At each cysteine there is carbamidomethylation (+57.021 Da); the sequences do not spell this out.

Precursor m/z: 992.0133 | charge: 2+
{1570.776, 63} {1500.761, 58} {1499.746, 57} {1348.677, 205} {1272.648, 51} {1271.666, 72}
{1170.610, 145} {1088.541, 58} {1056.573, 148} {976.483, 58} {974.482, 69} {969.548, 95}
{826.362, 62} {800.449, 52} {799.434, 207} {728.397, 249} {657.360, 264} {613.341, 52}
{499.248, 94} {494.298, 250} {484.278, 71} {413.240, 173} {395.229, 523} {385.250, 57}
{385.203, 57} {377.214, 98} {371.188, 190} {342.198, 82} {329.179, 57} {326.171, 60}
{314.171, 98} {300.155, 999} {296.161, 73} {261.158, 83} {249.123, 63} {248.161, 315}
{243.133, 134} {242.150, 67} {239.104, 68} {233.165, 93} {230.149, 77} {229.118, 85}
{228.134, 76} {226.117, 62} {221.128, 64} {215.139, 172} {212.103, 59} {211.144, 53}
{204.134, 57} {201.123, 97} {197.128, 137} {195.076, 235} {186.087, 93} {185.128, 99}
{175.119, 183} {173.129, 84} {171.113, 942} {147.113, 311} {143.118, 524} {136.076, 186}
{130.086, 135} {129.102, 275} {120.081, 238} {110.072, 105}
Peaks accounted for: [(147.113, "y1 +K"), (248.161, "y2 +T"), (395.229, "y3 +F"), (494.298, "y4 +V"), (657.360, "y5 +Y"), (728.397, "y6 +A"), (799.434, "y7 +A"), (969.548, "y9 +GL"), (1056.573, "y10 +S"), (1170.610, "y11 +N"), (1271.666, "y12 +T"), (1499.746, "y14 +NN"), (1570.776, "y15 +A"), (171.113, "b2 +AV"), (300.155, "b3 +E"), (413.240, "b4 +I"), (484.278, "b5 +A"), (129.102, "y1-H2O"), (130.086, "y1-NH3"), (230.149, "y2-H2O"), (377.214, "y3-H2O"), (143.118, "a2"), (185.128, "internal IA"), (186.087, "internal AN"), (201.123, "internal VE-CO"), (215.139, "internal EI-CO"), (221.128, "internal FT-CO"), (229.118, "internal VE"), (242.150, "internal GLA"), (243.133, "internal EI"), (249.123, "internal FT"), (296.161, "internal EIA-H2O"), (314.171, "internal EIA"), (329.179, "internal SGLA"), (120.081, "immonium F"), (136.076, "immonium Y"), (1500.761, "y14 isotope")]
Potential peptides:
1) AVEIANNTNSGLAAYVFTK (0.99)
Modifications: none | Formula: C88H139N23O29 | Monoisotopic mass: 1982.0109 Da | Error: +0.6 ppm | Share of listed intensity explained: 76% | Cleavage: one end was not made by the enzyme

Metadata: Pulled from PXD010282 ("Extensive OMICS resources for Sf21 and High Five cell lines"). Organisms in this study: Spodoptera frugiperda and Trichoplusia ni. Cleavage enzyme: trypsin. Fragment peaks have been charge-reduced to 1+ wherever their charge could be determined.